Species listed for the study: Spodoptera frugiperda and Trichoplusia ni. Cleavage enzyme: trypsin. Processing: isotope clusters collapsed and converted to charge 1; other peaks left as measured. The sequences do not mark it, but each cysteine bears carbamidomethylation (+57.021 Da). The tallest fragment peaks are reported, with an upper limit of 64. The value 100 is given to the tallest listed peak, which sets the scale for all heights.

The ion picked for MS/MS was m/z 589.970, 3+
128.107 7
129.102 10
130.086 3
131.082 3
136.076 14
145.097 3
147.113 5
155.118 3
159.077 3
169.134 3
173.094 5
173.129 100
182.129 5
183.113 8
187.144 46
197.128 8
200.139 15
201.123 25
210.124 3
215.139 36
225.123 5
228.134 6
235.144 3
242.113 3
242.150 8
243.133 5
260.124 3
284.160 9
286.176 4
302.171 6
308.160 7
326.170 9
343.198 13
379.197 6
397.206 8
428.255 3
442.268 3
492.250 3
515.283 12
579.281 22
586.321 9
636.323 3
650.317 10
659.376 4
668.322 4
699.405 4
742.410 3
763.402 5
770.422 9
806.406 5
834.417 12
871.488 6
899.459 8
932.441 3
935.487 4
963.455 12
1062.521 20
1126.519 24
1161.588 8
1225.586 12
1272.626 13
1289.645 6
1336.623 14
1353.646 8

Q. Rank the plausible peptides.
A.
- TVTIQVYEGERPM[Oxidation]TK - 0.95

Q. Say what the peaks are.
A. 147.11 (y1); 492.25 (y4); 834.42 (y7); 963.46 (y8); 1126.52 (y9); 1225.59 (y10); 1353.65 (y11); 201.12 (b2); 302.17 (b3); 129.10 (y1-H2O); 130.09 (y1-NH3); 899.46 (y8-CH4SO); 1062.52 (y9-CH4SO); 1161.59 (y10-CH4SO); 1289.65 (y11-CH4SO); 1336.62 (y11-NH3); 668.32 (y11-H2O^2+); 183.11 (b2-H2O); 284.16 (b3-H2O); 173.13 (a2); 343.20 (TIQ internal); 442.27 (VTIQ internal); 136.08 (imm. Y)